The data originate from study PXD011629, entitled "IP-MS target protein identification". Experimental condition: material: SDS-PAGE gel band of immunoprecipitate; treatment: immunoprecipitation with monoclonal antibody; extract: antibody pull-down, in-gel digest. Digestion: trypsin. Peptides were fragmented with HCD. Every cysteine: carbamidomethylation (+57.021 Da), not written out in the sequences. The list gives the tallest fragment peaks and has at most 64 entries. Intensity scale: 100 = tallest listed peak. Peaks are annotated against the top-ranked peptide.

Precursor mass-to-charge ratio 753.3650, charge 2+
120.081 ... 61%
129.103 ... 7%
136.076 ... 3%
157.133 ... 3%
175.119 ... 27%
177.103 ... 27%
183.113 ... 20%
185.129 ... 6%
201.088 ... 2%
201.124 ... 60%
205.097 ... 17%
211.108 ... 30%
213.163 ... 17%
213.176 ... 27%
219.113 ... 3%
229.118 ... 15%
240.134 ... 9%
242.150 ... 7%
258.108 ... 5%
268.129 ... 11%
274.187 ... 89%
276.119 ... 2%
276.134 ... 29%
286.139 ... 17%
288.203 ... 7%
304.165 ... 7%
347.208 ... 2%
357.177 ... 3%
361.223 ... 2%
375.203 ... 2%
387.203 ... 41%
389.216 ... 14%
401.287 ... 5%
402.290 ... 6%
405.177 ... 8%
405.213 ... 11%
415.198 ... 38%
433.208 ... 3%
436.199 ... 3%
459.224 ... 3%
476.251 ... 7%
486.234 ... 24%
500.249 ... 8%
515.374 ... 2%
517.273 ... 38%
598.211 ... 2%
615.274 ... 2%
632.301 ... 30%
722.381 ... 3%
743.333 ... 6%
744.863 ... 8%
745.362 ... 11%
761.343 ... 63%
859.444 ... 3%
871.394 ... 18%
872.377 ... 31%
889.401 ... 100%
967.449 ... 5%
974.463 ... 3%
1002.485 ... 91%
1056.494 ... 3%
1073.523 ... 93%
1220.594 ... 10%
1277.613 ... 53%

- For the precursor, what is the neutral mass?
  That works out to 1504.715 Da: (m/z − 1.00728) × 2.

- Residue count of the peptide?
  A total of 13 residues.

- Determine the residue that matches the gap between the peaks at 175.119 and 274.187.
  The observed gap, 99.068, agrees with the residue mass of valine (V), 99.068.

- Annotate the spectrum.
  175.12 y1 | 274.19 y2 | 389.22 y3 | 517.27 y4 | 632.30 y5 | 761.34 y6 | 889.40 y7 | 1002.49 y8 | 1073.52 y9 | 1220.59 y10 | 1277.61 y11 | 229.12 b2 | 286.14 b3 | 433.21 b4 | 500.25 y4-NH3 | 615.27 y5-NH3 | 743.33 y6-H2O | 871.39 y7-H2O | 872.38 y7-NH3 | 436.20 y7-H2O++ | 1056.49 y9-NH3 | 211.11 b2-H2O | 268.13 b3-H2O | 415.20 b4-H2O | 486.23 b5-H2O | 201.12 a2 | 405.21 a4 | 157.13 AL-CO internal | 177.10 GF-CO internal | 185.13 AL internal | 205.10 GF internal | 219.11 FA internal | 242.15 LQ internal | 258.11 QE internal | 276.13 GFA internal | 304.17 VGF internal | 375.20 VGFA internal | 120.08 imm F

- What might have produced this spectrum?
  EVGFALQEDQDVR (confidence 0.99)

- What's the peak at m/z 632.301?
  The annotation at m/z 632.301 is y5, which stands for the last 5 residues (DQDVR), charge 1+.